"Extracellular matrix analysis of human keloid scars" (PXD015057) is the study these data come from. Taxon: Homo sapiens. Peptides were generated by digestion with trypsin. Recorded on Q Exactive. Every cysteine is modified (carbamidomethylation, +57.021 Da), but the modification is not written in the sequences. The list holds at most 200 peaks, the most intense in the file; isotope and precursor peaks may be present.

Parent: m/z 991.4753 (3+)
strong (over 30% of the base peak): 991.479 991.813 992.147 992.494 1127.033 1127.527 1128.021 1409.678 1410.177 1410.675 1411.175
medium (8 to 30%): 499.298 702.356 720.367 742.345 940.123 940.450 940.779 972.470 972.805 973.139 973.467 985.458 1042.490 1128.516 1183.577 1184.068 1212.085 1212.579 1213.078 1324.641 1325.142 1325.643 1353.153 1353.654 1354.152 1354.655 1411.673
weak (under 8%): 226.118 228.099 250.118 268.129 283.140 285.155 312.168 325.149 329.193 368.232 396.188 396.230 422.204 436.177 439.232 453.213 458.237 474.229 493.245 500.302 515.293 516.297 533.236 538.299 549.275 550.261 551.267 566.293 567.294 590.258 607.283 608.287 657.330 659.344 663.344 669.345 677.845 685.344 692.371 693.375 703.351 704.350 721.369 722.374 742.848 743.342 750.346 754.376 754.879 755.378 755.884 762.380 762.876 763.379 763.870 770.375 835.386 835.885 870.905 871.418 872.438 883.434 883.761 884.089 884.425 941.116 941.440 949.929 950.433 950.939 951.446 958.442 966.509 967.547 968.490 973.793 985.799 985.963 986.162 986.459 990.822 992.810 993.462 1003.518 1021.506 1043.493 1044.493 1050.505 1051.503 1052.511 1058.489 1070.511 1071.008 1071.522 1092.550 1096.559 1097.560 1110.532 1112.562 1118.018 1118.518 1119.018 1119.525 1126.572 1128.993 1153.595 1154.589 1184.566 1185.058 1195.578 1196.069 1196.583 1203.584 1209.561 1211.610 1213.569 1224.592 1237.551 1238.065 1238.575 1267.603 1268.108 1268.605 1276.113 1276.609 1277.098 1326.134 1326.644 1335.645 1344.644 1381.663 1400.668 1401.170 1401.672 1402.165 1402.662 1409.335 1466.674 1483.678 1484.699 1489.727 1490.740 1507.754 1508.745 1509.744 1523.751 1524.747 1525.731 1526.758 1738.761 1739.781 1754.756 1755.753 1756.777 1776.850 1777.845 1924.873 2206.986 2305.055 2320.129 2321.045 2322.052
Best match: GPP[Oxidation]GPQGLP[Oxidation]GLAGTAGEP[Oxidation]GRDGNP[Oxidation]GSDGLPGR [75%]
Measured neutral mass: 2971.404 Da
Fragment annotation:
- 329.19: y3
- 499.30: y5
- 871.42: y9
- 985.46: y10
- 493.25: y10²⁺
- 1042.49: y11
- 1483.68: y15
- 742.35: y15²⁺
- 835.39: y17²⁺
- 870.91: y18²⁺
- 949.93: y20²⁺
- 1070.51: y23²⁺
- 1127.03: y24²⁺
- 1183.58: y25²⁺
- 1212.09: y26²⁺
- 1276.11: y27²⁺
- 1324.64: y28²⁺
- 1353.15: y29²⁺
- 1409.68: y30²⁺
- 940.12: y30³⁺
- 972.47: y31³⁺
- 268.13: b3
- 325.15: b4
- 422.20: b5
- 550.26: b6
- 607.28: b7
- 720.37: b8
- 1003.52: b11
- 1489.73: b17
- 1051.50: b23²⁺
- 1237.55: b27²⁺
- 312.17: y3-NH3
- 1466.67: y15-NH3
- 1118.02: y24-H2O²⁺
- 1118.52: y24-NH3²⁺
- 1203.58: y26-NH3²⁺
- 1267.60: y27-NH3²⁺
- 1344.64: y29-NH3²⁺
- 1400.67: y30-H2O²⁺
- 1401.17: y30-NH3²⁺
- 250.12: b3-H2O
- 533.24: b6-NH3
- 590.26: b7-NH3
- 702.36: b8-H2O
- 703.35: b8-NH3
- 872.44: b10-H2O
- 692.37: a8
- 991.48: parent³⁺
- 226.12: internal-PQ
- 228.10: internal-NP[Oxidation]
- 283.14: internal-GPQ
- 396.19: internal-P[Oxidation]GPQ
- 566.29: internal-P[Oxidation]GPQGL
- 500.30: y5 isotope
- 551.27: b6 isotope
- 567.29: internal-P[Oxidation]GPQGL isotope
- 608.29: b7 isotope
- 693.38: a8 isotope
- 704.35: b8-NH3 isotope
- 721.37: b8 isotope
- 722.37: b8 2nd isotope
- 742.85: y15²⁺ isotope
- 835.89: y17²⁺ isotope
- 940.45: y30³⁺ isotope
- 940.78: y30³⁺ 2nd isotope
- 941.12: y30³⁺ 3rd isotope
- 950.43: y20²⁺ isotope
- 950.94: y20²⁺ 2nd isotope
- 951.45: y20²⁺ 3rd isotope
- 972.81: y31³⁺ isotope
- 973.14: y31³⁺ 2nd isotope
- 973.47: y31³⁺ 3rd isotope
- 991.81: parent³⁺ isotope
- 992.15: parent³⁺ 2nd isotope
- 1043.49: y11 isotope
- 1044.49: y11 2nd isotope
- 1071.01: y23²⁺ isotope
- 1119.02: y24-NH3²⁺ isotope
- 1119.53: y24-NH3²⁺ 2nd isotope
- 1127.53: y24²⁺ isotope
- 1128.02: y24²⁺ 2nd isotope
- 1128.52: y24²⁺ 3rd isotope
- 1184.07: y25²⁺ isotope
- 1184.57: y25²⁺ 2nd isotope
- 1185.06: y25²⁺ 3rd isotope
- 1212.58: y26²⁺ isotope
- 1213.08: y26²⁺ 2nd isotope
- 1213.57: y26²⁺ 3rd isotope
- 1268.11: y27-NH3²⁺ isotope
- 1268.61: y27-NH3²⁺ 2nd isotope
- 1276.61: y27²⁺ isotope
- 1325.14: y28²⁺ isotope
- 1325.64: y28²⁺ 2nd isotope
- 1326.13: y28²⁺ 3rd isotope
- 1353.65: y29²⁺ isotope
- 1354.15: y29²⁺ 2nd isotope
- 1354.66: y29²⁺ 3rd isotope
- 1401.67: y30-NH3²⁺ isotope
- 1402.17: y30-NH3²⁺ 2nd isotope
- 1402.66: y30-NH3²⁺ 3rd isotope
- 1410.18: y30²⁺ isotope
- 1410.68: y30²⁺ 2nd isotope
- 1411.18: y30²⁺ 3rd isotope
- 1490.74: b17 isotope